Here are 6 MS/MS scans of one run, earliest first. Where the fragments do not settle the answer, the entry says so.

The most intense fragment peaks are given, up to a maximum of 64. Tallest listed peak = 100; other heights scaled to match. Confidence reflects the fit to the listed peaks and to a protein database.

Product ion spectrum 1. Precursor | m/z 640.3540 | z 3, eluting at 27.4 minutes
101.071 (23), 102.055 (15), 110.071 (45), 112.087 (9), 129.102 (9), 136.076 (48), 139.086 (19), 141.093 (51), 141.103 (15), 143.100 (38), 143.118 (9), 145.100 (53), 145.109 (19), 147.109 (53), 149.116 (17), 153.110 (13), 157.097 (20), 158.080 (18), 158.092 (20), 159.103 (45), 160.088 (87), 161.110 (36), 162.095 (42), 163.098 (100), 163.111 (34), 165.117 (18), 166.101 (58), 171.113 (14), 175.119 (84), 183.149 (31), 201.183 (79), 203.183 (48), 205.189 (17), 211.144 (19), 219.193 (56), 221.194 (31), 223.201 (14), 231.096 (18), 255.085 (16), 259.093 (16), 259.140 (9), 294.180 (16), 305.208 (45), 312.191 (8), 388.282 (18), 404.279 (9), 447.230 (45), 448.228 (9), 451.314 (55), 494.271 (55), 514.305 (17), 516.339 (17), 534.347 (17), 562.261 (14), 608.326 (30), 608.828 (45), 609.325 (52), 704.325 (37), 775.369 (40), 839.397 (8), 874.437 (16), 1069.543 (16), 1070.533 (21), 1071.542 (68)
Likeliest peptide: K(itraq8)TPLTEAVAAADSQGR
Est. probability: 70%
Runners-up: (itraq8)-KTPLTEAVAAADSQGR - 15%
Localization is not certain.
Assigned peaks under the best match:
101.071 23 imm(Q)
102.055 15 imm(E)
110.071 45 ?
112.087 9 imm(R-NH3)
129.102 9 ?
136.076 48 ?
139.086 19 ?
141.093 51 ?
141.103 15 ?
143.100 38 ?
143.118 9 ?
145.100 53 ?
145.109 19 ?
147.109 53 ?
149.116 17 ?
153.110 13 ?
157.097 20 ?
158.080 18 ?
158.092 20 y_1-NH3
159.103 45 ?
160.088 87 ?
161.110 36 ?
162.095 42 ?
163.098 100 ?
163.111 34 ?
165.117 18 ?
166.101 58 ?
171.113 14 ?
175.119 84 y_1
183.149 31 ?
201.183 79 ?
203.183 48 ?
205.189 17 ?
211.144 19 ?
219.193 56 ?
221.194 31 ?
223.201 14 ?
231.096 18 ?
255.085 16 ?
259.093 16 ?
259.140 9 ?
294.180 16 ?
305.208 45 ?
312.191 8 ?
388.282 18 ?
404.279 9 ?
447.230 45 y_4
448.228 9 ?
451.314 55 ?
494.271 55 ?
514.305 17 b_7-H2O²⁺
516.339 17 b_2-H2O
534.347 17 ?
562.261 14 y_5
608.326 30 ?
608.828 45 ?
609.325 52 ?
704.325 37 y_7
775.369 40 y_8
839.397 8 ?
874.437 16 y_9
1069.543 16 ?
1070.533 21 ?
1071.542 68 ?

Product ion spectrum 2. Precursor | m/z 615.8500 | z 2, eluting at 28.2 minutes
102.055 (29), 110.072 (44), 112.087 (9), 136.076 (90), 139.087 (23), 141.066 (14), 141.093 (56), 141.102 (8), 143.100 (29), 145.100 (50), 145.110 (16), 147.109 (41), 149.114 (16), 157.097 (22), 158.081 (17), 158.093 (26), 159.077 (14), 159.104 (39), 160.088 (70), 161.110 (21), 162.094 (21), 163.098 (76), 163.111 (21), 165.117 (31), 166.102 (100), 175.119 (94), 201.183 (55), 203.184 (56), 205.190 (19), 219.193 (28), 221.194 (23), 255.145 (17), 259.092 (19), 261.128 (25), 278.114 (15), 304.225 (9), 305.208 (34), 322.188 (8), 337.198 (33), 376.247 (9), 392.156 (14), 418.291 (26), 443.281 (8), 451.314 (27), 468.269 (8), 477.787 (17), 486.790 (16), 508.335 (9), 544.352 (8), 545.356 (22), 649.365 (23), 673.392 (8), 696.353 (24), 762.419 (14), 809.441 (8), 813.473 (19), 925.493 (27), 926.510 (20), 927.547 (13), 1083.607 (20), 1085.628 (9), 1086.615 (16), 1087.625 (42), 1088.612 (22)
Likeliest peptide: (itraq8)-YNNIVFR with an M+1 precursor
Est. probability: 65%
Assigned peaks:
102.055 29 ?
110.072 44 ?
112.087 9 imm(R-NH3)
136.076 90 imm(Y)
139.087 23 ?
141.066 14 ?
141.093 56 ?
141.102 8 ?
143.100 29 ?
145.100 50 ?
145.110 16 ?
147.109 41 ?
149.114 16 ?
157.097 22 ?
158.081 17 ?
158.093 26 y_1-NH3
159.077 14 ?
159.104 39 ?
160.088 70 ?
161.110 21 ?
162.094 21 ?
163.098 76 ?
163.111 21 ?
165.117 31 ?
166.102 100 ?
175.119 94 y_1
201.183 55 ?
203.184 56 ?
205.190 19 ?
219.193 28 ?
221.194 23 ?
255.145 17 ?
259.092 19 ?
261.128 25 ?
278.114 15 ?
304.225 9 ?
305.208 34 whole tag
322.188 8 y_2
337.198 33 ?
376.247 9 ?
392.156 14 ?
418.291 26 ?
443.281 8 ?
451.314 27 ?
468.269 8 b_1
477.787 17 ?
486.790 16 ?
508.335 9 ?
544.352 8 ?
545.356 22 ?
649.365 23 ?
673.392 8 ?
696.353 24 b_3
762.419 14 y_6
809.441 8 b_4
813.473 19 ?
925.493 27 ?
926.510 20 ?
927.547 13 ?
1083.607 20 ?
1085.628 9 ?
1086.615 16 ?
1087.625 42 ?
1088.612 22 ?

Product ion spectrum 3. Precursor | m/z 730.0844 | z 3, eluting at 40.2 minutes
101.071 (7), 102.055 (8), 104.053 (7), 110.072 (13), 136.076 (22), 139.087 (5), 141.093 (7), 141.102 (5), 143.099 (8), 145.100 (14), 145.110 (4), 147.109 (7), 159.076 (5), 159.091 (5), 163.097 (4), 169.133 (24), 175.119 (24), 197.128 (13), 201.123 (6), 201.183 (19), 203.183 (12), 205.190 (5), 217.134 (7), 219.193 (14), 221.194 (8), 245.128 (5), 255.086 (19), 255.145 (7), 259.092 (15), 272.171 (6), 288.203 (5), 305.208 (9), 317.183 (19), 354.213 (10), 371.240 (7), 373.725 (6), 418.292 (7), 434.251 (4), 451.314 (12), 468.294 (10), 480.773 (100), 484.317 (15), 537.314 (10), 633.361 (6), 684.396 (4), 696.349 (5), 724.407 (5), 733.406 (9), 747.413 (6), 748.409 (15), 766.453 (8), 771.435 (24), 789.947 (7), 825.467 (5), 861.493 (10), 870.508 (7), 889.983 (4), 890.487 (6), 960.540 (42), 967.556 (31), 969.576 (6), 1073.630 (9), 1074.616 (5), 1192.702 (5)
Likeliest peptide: (itraq8)-RGDIVDIFPVSAELPVR with an M+1 precursor
Est. probability: 98%
Assigned peaks:
101.071 7 ?
102.055 8 imm(E)
104.053 7 ?
110.072 13 ?
136.076 22 ?
139.087 5 ?
141.093 7 ?
141.102 5 ?
143.099 8 ?
145.100 14 ?
145.110 4 ?
147.109 7 ?
159.076 5 SA internal
159.091 5 ?
163.097 4 ?
169.133 24 PV-CO internal
175.119 24 y_1
197.128 13 PV internal
201.123 6 ?
201.183 19 ?
203.183 12 ?
205.190 5 ?
217.134 7 FP-CO internal
219.193 14 ?
221.194 8 ?
245.128 5 FP internal
255.086 19 ?
255.145 7 ?
259.092 15 ?
272.171 6 ?
288.203 5 ?
305.208 9 ?
317.183 19 b_3²⁺
354.213 10 y_3-NH3
371.240 7 y_3
373.725 6 b_4²⁺
418.292 7 ?
434.251 4 ?
451.314 12 ?
468.294 10 ?
480.773 100 b_6²⁺
484.317 15 y_4
537.314 10 b_7²⁺
633.361 6 b_3
684.396 4 y_6
696.349 5 ?
724.407 5 ?
733.406 9 ?
747.413 6 ?
748.409 15 ?
766.453 8 ?
771.435 24 y_7
789.947 7 ?
825.467 5 ?
861.493 10 ?
870.508 7 y_8
889.983 4 ?
890.487 6 ?
960.540 42 b_6
967.556 31 y_9
969.576 6 ?
1073.630 9 b_7
1074.616 5 ?
1192.702 5 ?

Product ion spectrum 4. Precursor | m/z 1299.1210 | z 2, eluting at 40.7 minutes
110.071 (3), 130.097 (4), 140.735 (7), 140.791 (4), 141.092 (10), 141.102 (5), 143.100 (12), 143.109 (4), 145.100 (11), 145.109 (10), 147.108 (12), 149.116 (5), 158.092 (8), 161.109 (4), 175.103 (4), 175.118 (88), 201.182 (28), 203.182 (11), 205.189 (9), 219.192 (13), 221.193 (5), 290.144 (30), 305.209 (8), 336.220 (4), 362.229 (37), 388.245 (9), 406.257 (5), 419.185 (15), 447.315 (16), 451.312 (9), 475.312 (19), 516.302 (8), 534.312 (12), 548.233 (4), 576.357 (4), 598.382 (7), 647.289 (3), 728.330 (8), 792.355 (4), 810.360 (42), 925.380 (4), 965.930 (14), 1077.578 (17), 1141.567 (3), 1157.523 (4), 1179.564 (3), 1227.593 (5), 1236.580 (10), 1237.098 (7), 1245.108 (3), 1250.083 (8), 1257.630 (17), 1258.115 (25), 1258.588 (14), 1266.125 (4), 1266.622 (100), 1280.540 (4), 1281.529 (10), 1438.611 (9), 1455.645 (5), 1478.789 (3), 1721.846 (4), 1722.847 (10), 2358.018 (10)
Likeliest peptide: (itraq8)-GITM(ox)GFVDLMREDYVEEDR with an M+2 precursor
Est. probability: 90%
Runners-up: (itraq8)-GITMGFVDLM(ox)REDYVEEDR with an M+2 precursor - 10%
Localization is not certain.
Assigned peaks under the best match:
110.071 3 ?
130.097 4 ?
140.735 7 ?
140.791 4 ?
141.092 10 ?
141.102 5 ?
143.100 12 ?
143.109 4 ?
145.100 11 ?
145.109 10 ?
147.108 12 ?
149.116 5 ?
158.092 8 y_1-NH3
161.109 4 ?
175.103 4 ?
175.118 88 y_1
201.182 28 ?
203.182 11 ?
205.189 9 ?
219.192 13 ?
221.193 5 ?
290.144 30 y_2
305.209 8 whole tag
336.220 4 ?
362.229 37 b_1
388.245 9 ?
406.257 5 ?
419.185 15 y_3
447.315 16 a_2
451.312 9 ?
475.312 19 b_2
516.302 8 ?
534.312 12 ?
548.233 4 y_4
576.357 4 b_3
598.382 7 ?
647.289 3 y_5
728.330 8 ?
792.355 4 y_6-H2O
810.360 42 y_6
925.380 4 y_7
965.930 14 ?
1077.578 17 b_8-CH4SO
1141.567 3 b_8
1157.523 4 ?
1179.564 3 ?
1227.593 5 ?
1236.580 10 ?
1237.098 7 ?
1245.108 3 ?
1250.083 8 ?
1257.630 17 ?
1258.115 25 ?
1258.588 14 ?
1266.125 4 ?
1266.622 100 ?
1280.540 4 ?
1281.529 10 ?
1438.611 9 ?
1455.645 5 ?
1478.789 3 ?
1721.846 4 ?
1722.847 10 ?
2358.018 10 ?

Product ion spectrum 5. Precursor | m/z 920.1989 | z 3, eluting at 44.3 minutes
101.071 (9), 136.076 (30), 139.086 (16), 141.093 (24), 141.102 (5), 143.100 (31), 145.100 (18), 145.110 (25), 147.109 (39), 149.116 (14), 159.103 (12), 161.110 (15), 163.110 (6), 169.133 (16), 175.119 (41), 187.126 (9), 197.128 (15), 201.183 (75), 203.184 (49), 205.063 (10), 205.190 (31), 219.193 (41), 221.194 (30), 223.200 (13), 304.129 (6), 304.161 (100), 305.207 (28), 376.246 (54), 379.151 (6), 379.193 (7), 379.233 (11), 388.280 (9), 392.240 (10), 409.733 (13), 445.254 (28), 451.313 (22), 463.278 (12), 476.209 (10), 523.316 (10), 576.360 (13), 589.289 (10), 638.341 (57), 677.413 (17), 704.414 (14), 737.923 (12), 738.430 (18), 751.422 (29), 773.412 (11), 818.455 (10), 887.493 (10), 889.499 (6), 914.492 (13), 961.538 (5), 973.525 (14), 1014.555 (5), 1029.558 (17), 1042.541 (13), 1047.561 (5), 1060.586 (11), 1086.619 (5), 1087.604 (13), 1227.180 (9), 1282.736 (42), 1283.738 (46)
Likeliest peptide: (itraq8)-AFDLYQK(itraq8)PVISLAILGDER with an M+2 precursor
Est. probability: 99%
Assigned peaks:
101.071 9 imm(Q)
136.076 30 imm(Y)
139.086 16 ?
141.093 24 ?
141.102 5 ?
143.100 31 ?
145.100 18 ?
145.110 25 ?
147.109 39 ?
149.116 14 ?
159.103 12 ?
161.110 15 ?
163.110 6 ?
169.133 16 ?
175.119 41 y_1
187.126 9 ?
197.128 15 ?
201.183 75 ?
203.184 49 ?
205.063 10 ?
205.190 31 ?
219.193 41 ?
221.194 30 ?
223.200 13 ?
304.129 6 ?
304.161 100 y_2
305.207 28 ?
376.246 54 b_1
379.151 6 ?
379.193 7 ?
379.233 11 ?
388.280 9 ?
392.240 10 ?
409.733 13 ?
445.254 28 ?
451.313 22 ?
463.278 12 ?
476.209 10 y_4
523.316 10 b_2
576.360 13 ?
589.289 10 y_5
638.341 57 b_3
677.413 17 ?
704.414 14 ?
737.923 12 b_7²⁺
738.430 18 b_7²⁺+i
751.422 29 b_4
773.412 11 y_7
818.455 10 ?
887.493 10 ?
889.499 6 ?
914.492 13 b_5
961.538 5 ?
973.525 14 y_9
1014.555 5 a_6
1029.558 17 ?
1042.541 13 b_6
1047.561 5 ?
1060.586 11 ?
1086.619 5 y_10
1087.604 13 ?
1227.180 9 ?
1282.736 42 y_12
1283.738 46 y_12+i

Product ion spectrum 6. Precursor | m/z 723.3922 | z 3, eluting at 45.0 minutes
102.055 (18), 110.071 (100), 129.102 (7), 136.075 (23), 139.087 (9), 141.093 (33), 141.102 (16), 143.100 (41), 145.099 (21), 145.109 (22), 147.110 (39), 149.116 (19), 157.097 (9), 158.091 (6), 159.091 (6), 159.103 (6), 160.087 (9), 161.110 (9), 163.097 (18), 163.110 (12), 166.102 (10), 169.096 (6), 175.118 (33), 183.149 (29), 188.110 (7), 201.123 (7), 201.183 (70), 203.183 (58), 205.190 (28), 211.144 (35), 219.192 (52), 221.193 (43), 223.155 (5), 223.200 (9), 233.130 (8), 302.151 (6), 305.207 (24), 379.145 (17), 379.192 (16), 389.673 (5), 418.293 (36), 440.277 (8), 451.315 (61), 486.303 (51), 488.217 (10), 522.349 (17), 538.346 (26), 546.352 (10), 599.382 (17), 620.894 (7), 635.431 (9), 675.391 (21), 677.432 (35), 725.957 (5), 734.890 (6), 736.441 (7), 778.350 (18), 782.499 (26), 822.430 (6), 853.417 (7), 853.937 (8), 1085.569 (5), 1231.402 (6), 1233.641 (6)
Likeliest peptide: (itraq8)-LQEM(ox)IFDSFHIPLTR with an M+1 precursor
Est. probability: 99%
Assigned peaks:
102.055 18 imm(E)
110.071 100 imm(H)
129.102 7 ?
136.075 23 ?
139.087 9 ?
141.093 33 ?
141.102 16 ?
143.100 41 ?
145.099 21 ?
145.109 22 ?
147.110 39 ?
149.116 19 ?
157.097 9 ?
158.091 6 y_1-NH3
159.091 6 ?
159.103 6 ?
160.087 9 ?
161.110 9 ?
163.097 18 ?
163.110 12 ?
166.102 10 ?
169.096 6 ?
175.118 33 y_1
183.149 29 ?
188.110 7 ?
201.123 7 ?
201.183 70 ?
203.183 58 ?
205.190 28 ?
211.144 35 ?
219.192 52 ?
221.193 43 ?
223.155 5 ?
223.200 9 ?
233.130 8 ?
302.151 6 ?
305.207 24 ?
379.145 17 ?
379.192 16 ?
389.673 5 ?
418.293 36 b_1
440.277 8 ?
451.315 61 ?
486.303 51 y_4
488.217 10 ?
522.349 17 ?
538.346 26 ?
546.352 10 b_2
599.382 17 y_5
620.894 7 ?
635.431 9 ?
675.391 21 b_3
677.432 35 ?
725.957 5 ?
734.890 6 ?
736.441 7 y_6
778.350 18 ?
782.499 26 ?
822.430 6 b_4
853.417 7 ?
853.937 8 ?
1085.569 5 y_9
1231.402 6 ?
1233.641 6 ?

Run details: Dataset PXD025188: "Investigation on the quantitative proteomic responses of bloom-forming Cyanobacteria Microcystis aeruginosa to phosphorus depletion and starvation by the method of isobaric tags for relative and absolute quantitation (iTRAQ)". Origin (species): Microcystis aeruginosa. Conditions of this sample: strain: FACHB-905; material: cells; medium: BG-11 with varied phosphorus; time: 7 days; mixed conditions: phosphorus 5.4 mg/L (2 replicates), 0.054 mg/L (3 replicates), 0 mg/L (3 replicates); fraction: SCX fraction 10. Digestion protease: trypsin. Fragmentation by HCD; spectra measured on Q Exactive HF.